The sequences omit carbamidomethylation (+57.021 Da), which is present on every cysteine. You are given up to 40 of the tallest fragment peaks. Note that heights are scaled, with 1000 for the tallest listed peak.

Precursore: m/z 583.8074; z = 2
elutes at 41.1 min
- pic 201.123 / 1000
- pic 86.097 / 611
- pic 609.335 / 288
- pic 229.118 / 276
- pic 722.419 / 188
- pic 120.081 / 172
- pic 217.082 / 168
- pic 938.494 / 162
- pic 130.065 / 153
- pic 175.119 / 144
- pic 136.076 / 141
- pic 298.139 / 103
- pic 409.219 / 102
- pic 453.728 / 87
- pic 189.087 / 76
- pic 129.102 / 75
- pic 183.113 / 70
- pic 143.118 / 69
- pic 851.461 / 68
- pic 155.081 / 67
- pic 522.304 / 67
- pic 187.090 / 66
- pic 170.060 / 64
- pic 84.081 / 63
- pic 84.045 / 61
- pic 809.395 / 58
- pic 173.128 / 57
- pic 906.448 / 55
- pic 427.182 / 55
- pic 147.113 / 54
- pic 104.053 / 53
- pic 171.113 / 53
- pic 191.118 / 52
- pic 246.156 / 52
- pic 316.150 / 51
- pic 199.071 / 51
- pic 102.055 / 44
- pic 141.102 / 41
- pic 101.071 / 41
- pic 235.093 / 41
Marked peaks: [(84.045, "Imm-E-H2O"), (86.097, "Imm-L/I"), (102.055, "Imm-E"), (136.076, "Imm-Y"), (175.119, "y1"), (189.087, "SE-CO internal"), (199.071, "SE-H2O internal"), (201.123, "a2"), (217.082, "SE internal"), (229.118, "b2"), (246.156, "y2"), (298.139, "b3-H2O"), (316.150, "b3"), (409.219, "y3"), (427.182, "b4-H2O"), (522.304, "y4"), (609.335, "y5"), (722.419, "y6"), (851.461, "y7"), (938.494, "y8")]
Likeliest peptide: DLSELSIYAR
Assignment confidence: 99%
Mods: none | Theoretical neutral mass: 1165.5979 Da | Explained intensity: 73% | Protein: YrdC-like domain-containing protein (VSAL_I1156, B6EJA9) | Residues: 71-80 | Protein's organism: Aliivibrio salmonicida | Residues the ladder does not order: D1-L2

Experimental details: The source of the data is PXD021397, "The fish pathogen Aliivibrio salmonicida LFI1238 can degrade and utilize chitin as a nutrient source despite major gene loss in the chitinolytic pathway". Species sampled: Aliivibrio salmonicida LFI1238. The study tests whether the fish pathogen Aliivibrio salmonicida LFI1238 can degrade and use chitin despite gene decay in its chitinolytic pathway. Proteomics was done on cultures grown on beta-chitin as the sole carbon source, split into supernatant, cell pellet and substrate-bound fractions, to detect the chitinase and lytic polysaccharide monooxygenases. Recorded for this sample: strain: LFI1238; medium: minimal medium with 1% beta-chitin as sole carbon source; time: mid-exponential phase. Protease: trypsin. MS2 spectra: HCD, acquired on Q Exactive.